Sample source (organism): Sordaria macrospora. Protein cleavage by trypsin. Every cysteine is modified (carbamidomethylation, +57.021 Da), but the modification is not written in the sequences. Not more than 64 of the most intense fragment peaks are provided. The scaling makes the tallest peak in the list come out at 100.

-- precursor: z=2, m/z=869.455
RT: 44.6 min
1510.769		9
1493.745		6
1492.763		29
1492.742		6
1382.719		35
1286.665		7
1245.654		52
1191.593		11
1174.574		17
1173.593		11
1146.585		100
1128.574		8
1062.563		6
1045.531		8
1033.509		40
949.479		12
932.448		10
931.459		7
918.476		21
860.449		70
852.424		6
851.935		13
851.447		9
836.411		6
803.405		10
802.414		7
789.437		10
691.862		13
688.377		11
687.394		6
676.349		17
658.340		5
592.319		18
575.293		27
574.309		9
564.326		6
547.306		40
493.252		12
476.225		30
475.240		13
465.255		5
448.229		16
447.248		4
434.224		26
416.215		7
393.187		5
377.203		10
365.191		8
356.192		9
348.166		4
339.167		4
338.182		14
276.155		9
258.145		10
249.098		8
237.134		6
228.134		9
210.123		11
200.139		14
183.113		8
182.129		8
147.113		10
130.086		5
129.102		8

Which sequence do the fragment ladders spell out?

The neutral mass of the precursor (m/z 869.455, 2+) is 1736.895 Da.

y ladder (C-terminus first), start = water + proton (19.018):
y1 147.113: +128.095 = K
y2 276.155: +129.042 = E
y3 377.203: +101.048 = T
y4 434.224: +57.021 = G
y5 547.306: +113.082 = L/I
y6 676.349: +129.043 = E
y7 789.437: +113.088 = L/I
y8 918.476: +129.039 = E
y9 1033.509: +115.033 = D
y10 1146.585: +113.076 = L/I
y11 1245.654: +99.069 = V
y12 1382.719: +137.065 = H
y13 1510.769: +128.050 = Q
MH+ - last y ion: 227.13 = a gap, perhaps A + R, or L/I + N, or Q + V

b ladder as read from the N-terminus, with a proton (1.007) as the base:
b2 228.134: +227.127 = a gap, perhaps A + R, or L/I + N, or Q + V
b3 356.192: +128.058 = Q
b4 493.252: +137.060 = H
b5 592.319: +99.067 = V
b? 949.479: +357.160 = a stretch of undetermined residues
b? 1062.563: +113.084 = L/I
b? 1191.593: +129.030 = E

So far the sequence reads <gap 227.127>QHVLDELELGTEK, with masses in place of the unread parts. L stands for leucine or isoleucine, which have the same mass.

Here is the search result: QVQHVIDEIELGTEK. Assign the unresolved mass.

227.127: QV, 227.127 by calculation
Total: 1736.894 Da calculated, 1736.895 Da from the precursor.

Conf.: secure, 99%
Fragment assignments: 1146.585 y10 | 860.449 parent-H2O(2+) | 1245.654 y11 | 547.306 y5 | 1033.509 y9 | 1382.719 y12 | 476.225 b4-NH3 | 1492.763 y13-H2O | 575.293 b5-NH3 | 434.224 y4 | 918.476 y8 | 592.319 b5 | 1174.574 b10-NH3 | 676.349 y6 | 338.182 b3-H2O | 200.139 a2 | 691.862 y12(2+) | 475.240 b8(2+) | 493.252 b4 | 949.479 b8 | 210.123 b2-H2O | 1191.593 b10 | 1173.593 b10-H2O | 688.377 b6-NH3 | 932.448 b8-NH3 | 789.437 y7 | 377.203 y3 | 147.113 y1 | 258.145 y2-H2O | 803.405 b7-NH3 | 1510.769 y13 | 276.155 y2 | 574.309 b5-H2O | 356.192 b3 | 228.134 b2 | 365.191 internal VQH | 1045.531 b9-NH3 | 129.102 y1-H2O | 1128.574 y10-H2O | 1286.665 b11-H2O | 416.215 y4-H2O | 802.414 b7-H2O | 931.459 b8-H2O | 1493.745 y13-NH3 | 237.134 internal HV | 564.326 a5 | 1062.563 b9 | 687.394 b6-H2O | 130.086 y1-NH3 | 658.340 y6-H2O | 465.255 a4 | 339.167 b3-NH3